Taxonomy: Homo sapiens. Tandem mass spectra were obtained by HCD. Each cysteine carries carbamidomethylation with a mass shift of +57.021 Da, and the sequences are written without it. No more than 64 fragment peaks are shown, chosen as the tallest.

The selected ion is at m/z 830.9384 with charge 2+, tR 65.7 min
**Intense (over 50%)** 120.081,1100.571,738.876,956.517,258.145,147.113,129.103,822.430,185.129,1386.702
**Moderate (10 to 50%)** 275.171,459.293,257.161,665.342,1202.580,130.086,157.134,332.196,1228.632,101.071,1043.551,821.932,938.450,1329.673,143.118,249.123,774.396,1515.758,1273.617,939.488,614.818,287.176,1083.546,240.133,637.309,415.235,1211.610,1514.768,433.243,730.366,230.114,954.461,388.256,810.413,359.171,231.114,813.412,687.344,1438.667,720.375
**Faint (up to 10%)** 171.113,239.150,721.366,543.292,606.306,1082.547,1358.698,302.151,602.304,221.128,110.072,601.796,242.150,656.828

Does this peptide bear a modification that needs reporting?
No modification to report.

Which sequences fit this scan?
LAFTQGSPERDALQK
Probability correct: 0.99

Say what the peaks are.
[(120.081, "immonium F"), (1100.571, "y(10)"), (738.876, "y(13)++"), (956.517, "y(8)"), (258.145, "y(2)-NH3"), (147.113, "y(1)"), (129.103, "y(1)-H2O"), (822.430, "parent-NH3++"), (185.129, "b(2)"), (1386.702, "b(13)"), (275.171, "y(2)"), (459.293, "y(4)"), (257.161, "y(2)-H2O"), (665.342, "y(12)++"), (1202.580, "b(11)"), (130.086, "y(1)-NH3"), (157.134, "a(2)"), (332.196, "b(3)"), (1228.632, "y(11)"), (101.071, "immonium Q"), (1043.551, "y(9)"), (821.932, "parent-H2O++"), (1329.673, "y(12)"), (249.123, "FT internal"), (774.396, "y(14)++"), (1273.617, "b(12)"), (939.488, "y(8)-NH3"), (614.818, "y(11)++"), (1083.546, "y(10)-NH3"), (637.309, "b(12)++"), (415.235, "b(4)-H2O"), (1211.610, "y(11)-NH3"), (1514.768, "b(14)"), (433.243, "b(4)"), (730.366, "y(13)-NH3++"), (230.114, "TQ internal"), (388.256, "y(3)"), (231.114, "FT-H2O internal"), (687.344, "b(7)-H2O"), (543.292, "b(5)-H2O"), (606.306, "y(11)-NH3++"), (221.128, "FT-CO internal"), (601.796, "b(11)++"), (242.150, "LQ internal"), (656.828, "y(12)-NH3++")]